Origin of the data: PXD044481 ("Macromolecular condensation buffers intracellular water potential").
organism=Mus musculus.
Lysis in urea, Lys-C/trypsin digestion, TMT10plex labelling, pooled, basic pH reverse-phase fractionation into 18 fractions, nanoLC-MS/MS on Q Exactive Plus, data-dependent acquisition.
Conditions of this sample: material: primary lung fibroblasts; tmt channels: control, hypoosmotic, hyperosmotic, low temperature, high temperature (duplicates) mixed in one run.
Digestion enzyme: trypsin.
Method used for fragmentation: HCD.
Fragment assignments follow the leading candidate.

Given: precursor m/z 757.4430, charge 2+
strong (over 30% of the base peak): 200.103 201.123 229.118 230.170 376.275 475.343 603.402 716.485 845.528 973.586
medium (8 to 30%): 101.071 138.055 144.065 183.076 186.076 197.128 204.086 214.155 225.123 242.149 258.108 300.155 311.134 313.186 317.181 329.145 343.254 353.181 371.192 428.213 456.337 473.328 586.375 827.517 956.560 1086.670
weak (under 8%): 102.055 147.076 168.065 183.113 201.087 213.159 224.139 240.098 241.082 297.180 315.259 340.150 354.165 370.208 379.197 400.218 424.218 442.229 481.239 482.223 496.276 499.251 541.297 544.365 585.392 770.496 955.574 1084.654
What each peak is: 376.275 y1, 475.343 y2, 603.402 y3, 716.485 y4, 845.528 y5, 973.586 y6, 1086.670 y7, 229.118 b2, 300.155 b3, 428.213 b4, 541.297 b5, 585.392 y3-18, 586.375 y3-17, 827.517 y5-18, 955.574 y6-18, 956.560 y6-17, 201.123 a2, 400.218 a4, 183.076 internal EA-18, 200.103 internal AQ, 201.087 internal EA, 214.155 internal QL-28, 240.098 internal QE-18, 242.149 internal QL, 258.108 internal QE, 311.134 internal EAQ-18, 313.186 internal AQL, 329.145 internal EAQ, 353.181 internal LQE-18, 370.208 internal QLQ, 371.192 internal LQE, 442.229 internal EAQL, 499.251 internal QLQE, 101.071 imm Q, 102.055 imm E, 230.170 cleaved tag
Candidate sequences:
1. VEAQLQELQVK[TMT6plex]: 99%
Modified residues: a TMT 6/10/11-plex tag on K11; Molecular formula: C64[13C]4H117N16[15N]O21; Theoretical neutral mass: 1512.8714 Da; Error: -0.0 ppm; Share of listed intensity explained: 80%; Backbone bonds with an ion: 9 of 10; Measured neutral mass: 1512.871 Da